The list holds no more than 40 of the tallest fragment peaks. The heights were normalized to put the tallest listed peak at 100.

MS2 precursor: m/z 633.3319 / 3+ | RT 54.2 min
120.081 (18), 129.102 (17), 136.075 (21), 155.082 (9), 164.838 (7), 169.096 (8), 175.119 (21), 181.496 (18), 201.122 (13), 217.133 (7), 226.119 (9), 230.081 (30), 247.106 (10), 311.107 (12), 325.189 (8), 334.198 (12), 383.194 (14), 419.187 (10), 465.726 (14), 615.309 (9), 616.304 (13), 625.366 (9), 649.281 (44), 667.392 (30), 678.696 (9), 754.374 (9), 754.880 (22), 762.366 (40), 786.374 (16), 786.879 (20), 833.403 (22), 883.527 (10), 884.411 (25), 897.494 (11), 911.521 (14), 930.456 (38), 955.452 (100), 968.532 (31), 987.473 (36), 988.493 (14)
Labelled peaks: 175.119 -> y1 +R; 649.281 -> y5; 762.366 -> y6 +L; 833.403 -> y7 +A; 930.456 -> y8 +P; 465.726 -> y8++; 987.473 -> y9 +G; 616.304 -> y11++ +PF; 667.392 -> b6; 334.198 -> b6++; 911.521 -> b8 +PF; 968.532 -> b9 +G; 625.366 -> b12++ +PAL; 325.189 -> b6-H2O++; 155.082 -> internal-PG; 169.096 -> internal-PA; 226.119 -> internal-GPA; 383.194 -> internal-PGLD; 120.081 -> imm(F)
Suggested sequence: KRPGLDPFGPALSEEER
P(correct): 90%
Alternatives: n/a
Elemental formula: C83H132N24O27 | Matched intensity: 50% | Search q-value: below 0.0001 | Protein's organism: Toxoplasma gondii | Measured neutral mass: 1896.974 Da | Order taken from the database: K1-D6, P7-F8, S13-E16

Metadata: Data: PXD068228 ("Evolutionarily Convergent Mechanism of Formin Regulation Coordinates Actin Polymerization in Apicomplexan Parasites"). In terms of species, the sample is from Toxoplasma gondii ME49. Sample conditions: strain: ME49; extract: in-gel tryptic digest. The peptides result from digestion with trypsin. Which instrument? Orbitrap Eclipse.